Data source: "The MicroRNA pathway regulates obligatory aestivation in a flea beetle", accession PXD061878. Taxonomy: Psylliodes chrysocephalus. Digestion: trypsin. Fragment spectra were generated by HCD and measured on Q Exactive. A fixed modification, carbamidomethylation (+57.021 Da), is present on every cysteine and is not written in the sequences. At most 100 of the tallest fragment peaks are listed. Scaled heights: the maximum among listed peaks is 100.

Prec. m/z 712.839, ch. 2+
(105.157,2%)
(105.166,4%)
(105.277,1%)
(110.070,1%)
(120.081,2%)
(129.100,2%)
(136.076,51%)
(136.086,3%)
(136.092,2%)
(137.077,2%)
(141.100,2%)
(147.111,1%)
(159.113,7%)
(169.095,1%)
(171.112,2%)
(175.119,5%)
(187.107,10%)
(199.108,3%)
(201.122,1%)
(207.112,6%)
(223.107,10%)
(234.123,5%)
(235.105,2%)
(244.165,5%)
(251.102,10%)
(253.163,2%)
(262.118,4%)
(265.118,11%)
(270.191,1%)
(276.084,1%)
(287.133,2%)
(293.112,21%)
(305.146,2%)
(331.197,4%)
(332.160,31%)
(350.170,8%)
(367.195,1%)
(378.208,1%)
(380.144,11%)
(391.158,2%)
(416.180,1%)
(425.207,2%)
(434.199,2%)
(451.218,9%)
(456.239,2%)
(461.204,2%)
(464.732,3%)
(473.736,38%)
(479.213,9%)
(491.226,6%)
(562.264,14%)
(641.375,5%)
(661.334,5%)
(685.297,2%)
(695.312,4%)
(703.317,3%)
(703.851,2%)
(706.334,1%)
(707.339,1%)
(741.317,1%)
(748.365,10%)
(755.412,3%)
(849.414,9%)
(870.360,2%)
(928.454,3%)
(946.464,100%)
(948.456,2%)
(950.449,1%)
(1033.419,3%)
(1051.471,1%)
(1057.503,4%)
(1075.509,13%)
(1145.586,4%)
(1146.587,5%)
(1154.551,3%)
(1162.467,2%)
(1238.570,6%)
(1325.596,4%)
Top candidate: VSYEPTSVACSPK, probability 0.99
Modifications: only the fixed ones | Explained intensity: 80% | Backbone bonds with an ion: 12 of 12 | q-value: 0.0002 | Protein: Actin-interacting protein 1 (PSYICH_LOCUS10029, A0A9P0GHV1) | Measured neutral mass: 1423.663 Da
Annotation: 136.08 -> Imm-Y, 137.08 -> Imm-Y 13C, 147.11 -> y1, 159.11 -> a2, 169.10 -> b2-18, 171.11 -> int VA, 187.11 -> b2, 199.11 -> int PT, 223.11 -> int SY-28, 244.17 -> y2, 251.10 -> int SY, 265.12 -> int YE-28, 293.11 -> int YE, 331.20 -> y3, 332.16 -> b3-18, 350.17 -> b3, 380.14 -> int SYE, 425.21 -> y8^2+, 451.22 -> a4, 461.20 -> b4-18, 464.73 -> y9-18^2+, 473.74 -> y9^2+, 479.21 -> b4, 491.23 -> y4, 562.26 -> y5, 661.33 -> y6, 748.37 -> y7, 849.41 -> y8, 928.45 -> y9-18, 946.46 -> y9, 1057.50 -> y10-18, 1075.51 -> y10, 1238.57 -> y11, 1325.60 -> y12